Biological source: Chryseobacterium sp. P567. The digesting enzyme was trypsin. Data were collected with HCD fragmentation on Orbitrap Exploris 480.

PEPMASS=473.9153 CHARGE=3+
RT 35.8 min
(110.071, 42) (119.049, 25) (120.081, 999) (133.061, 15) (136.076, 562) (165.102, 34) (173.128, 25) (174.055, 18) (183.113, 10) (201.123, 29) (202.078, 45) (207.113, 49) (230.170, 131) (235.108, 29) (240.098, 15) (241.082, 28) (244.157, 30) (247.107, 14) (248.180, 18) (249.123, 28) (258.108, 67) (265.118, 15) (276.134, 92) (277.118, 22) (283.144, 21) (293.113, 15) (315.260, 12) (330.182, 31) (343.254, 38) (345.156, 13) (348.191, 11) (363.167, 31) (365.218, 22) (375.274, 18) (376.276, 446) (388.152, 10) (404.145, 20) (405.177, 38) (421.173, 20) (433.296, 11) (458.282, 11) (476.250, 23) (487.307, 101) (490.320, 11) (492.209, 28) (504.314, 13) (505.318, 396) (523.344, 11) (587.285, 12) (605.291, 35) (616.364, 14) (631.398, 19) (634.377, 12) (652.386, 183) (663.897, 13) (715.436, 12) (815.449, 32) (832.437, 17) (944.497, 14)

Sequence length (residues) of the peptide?
9 residues long.

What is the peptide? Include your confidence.
* LSFQEYFEK[+229.1629]	0.99

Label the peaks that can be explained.
376.276 y1; 505.318 y2; 652.386 y3; 815.449 y4; 944.497 y5; 201.123 b2; 348.191 b3; 476.250 b4; 605.291 b5; 487.307 y2-H2O; 244.157 y2-H2O²⁺; 634.377 y3-H2O; 183.113 b2-H2O; 330.182 b3-H2O; 587.285 b5-H2O; 173.128 a2; 207.113 int(SF-CO); 235.108 int(SF); 240.098 int(QE-H2O); 249.123 int(FE-CO); 258.108 int(QE); 265.118 int(EY-CO); 276.134 int(FQ); 277.118 int(FE); 293.113 int(EY); 345.156 int(SFQ-H2O); 363.167 int(SFQ); 405.177 int(FQE); 421.173 int(QEY); 492.209 int(SFQE); 120.081 imm. F; 136.076 imm. Y; 230.170 cleaved tag